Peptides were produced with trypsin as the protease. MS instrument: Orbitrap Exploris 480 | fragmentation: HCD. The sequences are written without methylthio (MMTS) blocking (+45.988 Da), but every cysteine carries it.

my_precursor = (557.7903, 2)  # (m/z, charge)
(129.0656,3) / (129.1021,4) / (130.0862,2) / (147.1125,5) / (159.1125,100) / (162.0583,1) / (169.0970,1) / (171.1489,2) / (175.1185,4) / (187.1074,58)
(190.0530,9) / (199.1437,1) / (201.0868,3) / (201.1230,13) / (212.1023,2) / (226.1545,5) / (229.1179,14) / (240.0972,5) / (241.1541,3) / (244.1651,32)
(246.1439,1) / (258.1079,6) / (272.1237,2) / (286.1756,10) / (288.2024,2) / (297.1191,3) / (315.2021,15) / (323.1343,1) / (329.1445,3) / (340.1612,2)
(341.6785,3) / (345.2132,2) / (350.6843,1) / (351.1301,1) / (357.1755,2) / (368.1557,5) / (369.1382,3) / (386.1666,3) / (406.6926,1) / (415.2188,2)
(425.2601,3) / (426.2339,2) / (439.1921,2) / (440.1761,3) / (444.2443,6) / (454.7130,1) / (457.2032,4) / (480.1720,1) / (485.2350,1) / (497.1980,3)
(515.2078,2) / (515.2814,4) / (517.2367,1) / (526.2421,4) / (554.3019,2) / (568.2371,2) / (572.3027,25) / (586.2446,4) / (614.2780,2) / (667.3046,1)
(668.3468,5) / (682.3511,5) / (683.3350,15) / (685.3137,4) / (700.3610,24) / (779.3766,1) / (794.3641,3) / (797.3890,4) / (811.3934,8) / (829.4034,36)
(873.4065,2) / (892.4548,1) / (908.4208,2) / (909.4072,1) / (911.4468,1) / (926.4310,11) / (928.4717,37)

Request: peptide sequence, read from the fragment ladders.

Precursor m/z = 557.7903, charge = 2+, neutral mass = 1113.566 Da.

Reading the y ions from the C-terminus, with water plus a proton (19.018) as the start:
y1 147.1125: +128.0947 = K
y2 244.1651: +97.0526 = P
y3 315.2021: +71.0370 = A
y4 444.2443: +129.0422 = E
y5 515.2814: +71.0371 = A
y6 572.3027: +57.0213 = G
y7 700.3610: +128.0583 = Q
y8 829.4034: +129.0424 = E
y9 928.4717: +99.0683 = V
From the end of the y ladder to the whole peptide (MH+): 186.10 = a gap that fits S + V (order open)

b series, N-terminal residue first, counted from a proton (1.007):
b2 187.1074: +186.1001 = a gap that fits S + V (order open)
b3 286.1756: +99.0682 = V
b4 415.2188: +129.0432 = E

These steps get as far as <186.1001>VEQGAEAPK, leaving the gaps open.

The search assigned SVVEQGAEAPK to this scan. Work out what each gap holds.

- SV: calculated 186.100, observed 186.1001
Peptide mass: 1113.567 Da (calculated).

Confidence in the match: near certain, 99%
Peak assignments: internal GA (129.0656), y1-H2O (129.1021), y1-NH3 (130.0862), y1 (147.1125), a2 (159.1125), b2-H2O (169.0970), internal VV-CO (171.1489), b2 (187.1074), internal VV (199.1437), internal AE (201.0868), internal VE-CO (201.1230), y2-H2O (226.1545), internal VE (229.1179), internal EQ-H2O (240.0972), y2 (244.1651), internal EQ (258.1079), internal AEA (272.1237), b3 (286.1756), y3 (315.2021), internal GAEA (329.1445), y7-H2O²⁺ (341.6785), y7²⁺ (350.6843), internal VEQ (357.1755), internal EQGA (386.1666), y8-NH3²⁺ (406.6926), b4 (415.2188), y4-H2O (426.2339), y4 (444.2443), y5 (515.2814), y6 (572.3027), y7-H2O (682.3511), y7-NH3 (683.3350), y7 (700.3610), y8-H2O (811.3934), y8 (829.4034), y9-NH3 (911.4468), y9 (928.4717)